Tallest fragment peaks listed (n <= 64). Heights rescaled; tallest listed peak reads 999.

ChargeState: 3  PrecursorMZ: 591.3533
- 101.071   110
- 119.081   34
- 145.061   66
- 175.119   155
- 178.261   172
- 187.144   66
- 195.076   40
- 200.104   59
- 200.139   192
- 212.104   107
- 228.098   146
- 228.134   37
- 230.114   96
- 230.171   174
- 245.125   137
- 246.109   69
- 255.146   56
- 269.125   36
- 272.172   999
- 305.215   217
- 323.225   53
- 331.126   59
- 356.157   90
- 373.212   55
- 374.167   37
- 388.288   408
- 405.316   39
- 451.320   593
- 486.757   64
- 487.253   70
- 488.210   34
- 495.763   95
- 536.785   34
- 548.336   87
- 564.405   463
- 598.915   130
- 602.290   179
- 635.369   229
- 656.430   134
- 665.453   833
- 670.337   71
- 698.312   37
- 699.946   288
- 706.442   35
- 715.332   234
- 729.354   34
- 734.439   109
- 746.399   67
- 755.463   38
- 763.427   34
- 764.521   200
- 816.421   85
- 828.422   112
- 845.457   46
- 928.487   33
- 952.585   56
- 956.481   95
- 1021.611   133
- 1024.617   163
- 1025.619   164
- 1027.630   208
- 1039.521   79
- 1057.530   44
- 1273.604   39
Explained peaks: [(101.071, "imm(Q)"), (145.061, "b2"), (228.098, "b3-18"), (246.109, "b3"), (305.215, "intact tag"), (331.126, "internal-QSD"), (356.157, "b4-18"), (374.167, "b4"), (451.320, "y1"), (495.763, "b7-18^2"), (564.405, "y2"), (598.915, "y5^2"), (635.369, "internal-SDK[TMTpro]"), (656.430, "y6^2"), (665.453, "y3"), (699.946, "y7^2"), (734.439, "internal-SDK[TMTpro]V"), (755.463, "y8-17^2"), (763.427, "internal-QSDK[TMTpro]"), (764.521, "y4")]
Shortlist: {"SGTQSDK[TMTpro]VTLK[TMTpro]": "near certain"}
Molecular formula: C64[13C]14H136N16[15N]4O25
Matched intensity: 43%
Cleavages seen: 9 of 10
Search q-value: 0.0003
From protein: Vigilin (Hdlbp, Q8VDJ3)
Species: Mus musculus
Precursor neutral mass: 1771.038 Da

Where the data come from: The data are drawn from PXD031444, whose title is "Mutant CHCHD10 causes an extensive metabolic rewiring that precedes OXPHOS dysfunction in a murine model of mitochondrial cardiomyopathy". The sample was obtained from Mus musculus. Conditions of this sample: material: heart. Digestion was done with trypsin. Mass spectrometer: Orbitrap Fusion Lumos. Fragmentation method: HCD.